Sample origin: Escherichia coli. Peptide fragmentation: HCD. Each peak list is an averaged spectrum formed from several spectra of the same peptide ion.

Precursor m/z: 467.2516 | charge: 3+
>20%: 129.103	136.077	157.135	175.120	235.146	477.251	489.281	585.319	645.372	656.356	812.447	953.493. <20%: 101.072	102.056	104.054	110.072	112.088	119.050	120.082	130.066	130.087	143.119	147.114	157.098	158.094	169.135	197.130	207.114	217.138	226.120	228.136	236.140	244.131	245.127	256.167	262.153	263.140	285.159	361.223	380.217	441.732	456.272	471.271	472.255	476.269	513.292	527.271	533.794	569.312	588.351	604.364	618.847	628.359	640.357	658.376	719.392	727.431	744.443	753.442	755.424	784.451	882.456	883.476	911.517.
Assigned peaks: 175.120 is y1, 476.269 is y4, 604.364 is y5, 719.392 is y6, 882.456 is y7, 441.732 is y7^2+, 953.493 is y8, 477.251 is y8^2+, 533.794 is y9^2+, 569.312 is y10^2+, 618.847 is y11^2+, 263.140 is b2, 158.094 is y1-NH3, 245.127 is b2-H2O, 235.146 is a2, 244.131 is internal DK, 256.167 is internal ALA, 104.054 is M immonium, 112.088 is R-NH3 immonium, 136.077 is Y immonium
Match: YVALAYDKGIMR
Estimated confidence: 0.99
Elemental formula: C64H102N16O17S; Monoisotopic mass: 1398.7330 Da; Order not fixed by the main ion series: G9-M11